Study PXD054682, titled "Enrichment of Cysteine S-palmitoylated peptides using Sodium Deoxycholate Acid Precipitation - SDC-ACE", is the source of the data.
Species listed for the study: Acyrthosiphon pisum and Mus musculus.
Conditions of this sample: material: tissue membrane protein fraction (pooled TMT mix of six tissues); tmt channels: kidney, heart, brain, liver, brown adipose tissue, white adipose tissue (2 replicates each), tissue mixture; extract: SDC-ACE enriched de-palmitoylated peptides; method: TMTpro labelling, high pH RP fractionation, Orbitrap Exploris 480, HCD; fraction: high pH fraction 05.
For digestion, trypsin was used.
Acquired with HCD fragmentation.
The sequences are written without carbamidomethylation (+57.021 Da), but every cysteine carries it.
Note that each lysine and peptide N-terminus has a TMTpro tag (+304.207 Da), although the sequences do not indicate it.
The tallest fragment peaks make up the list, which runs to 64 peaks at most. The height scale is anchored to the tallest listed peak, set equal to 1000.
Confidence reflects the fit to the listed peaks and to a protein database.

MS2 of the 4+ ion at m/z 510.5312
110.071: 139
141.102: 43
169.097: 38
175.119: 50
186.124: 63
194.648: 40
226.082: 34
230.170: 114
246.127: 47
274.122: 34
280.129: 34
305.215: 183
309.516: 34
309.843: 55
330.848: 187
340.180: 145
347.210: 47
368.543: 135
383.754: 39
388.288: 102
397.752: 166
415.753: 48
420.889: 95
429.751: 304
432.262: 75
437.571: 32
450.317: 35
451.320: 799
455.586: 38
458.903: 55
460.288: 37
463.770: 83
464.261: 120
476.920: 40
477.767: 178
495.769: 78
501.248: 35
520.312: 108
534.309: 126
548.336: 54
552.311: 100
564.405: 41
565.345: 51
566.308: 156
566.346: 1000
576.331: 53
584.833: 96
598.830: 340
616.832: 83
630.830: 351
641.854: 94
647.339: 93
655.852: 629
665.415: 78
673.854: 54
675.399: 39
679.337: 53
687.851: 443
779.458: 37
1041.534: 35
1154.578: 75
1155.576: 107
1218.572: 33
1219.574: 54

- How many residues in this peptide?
  Residues: 11.

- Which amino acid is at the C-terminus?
  Lysine, written K.

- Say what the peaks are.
  - y1, 451.320
- y2, 566.346
- y3, 665.415
- y4, 779.458
- b4++, 429.751
- b5+++, 340.180
- b6++, 566.308
- b7++, 630.830
- b7+++, 420.889
- b8++, 687.851
- b8+++, 458.903
- y2-H2O, 548.336
- b5-NH3++, 501.248
- b8-NH3++, 679.337
- int(CL-CO), 246.127
- int(CL), 274.122
- imm(H), 110.071
- whole tag, 305.215

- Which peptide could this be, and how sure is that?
  M[Oxidation]RIHCLENVDK
Probability correct: 0.99
Next best: n/a

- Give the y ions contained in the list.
  y1, y2, y3 and y4.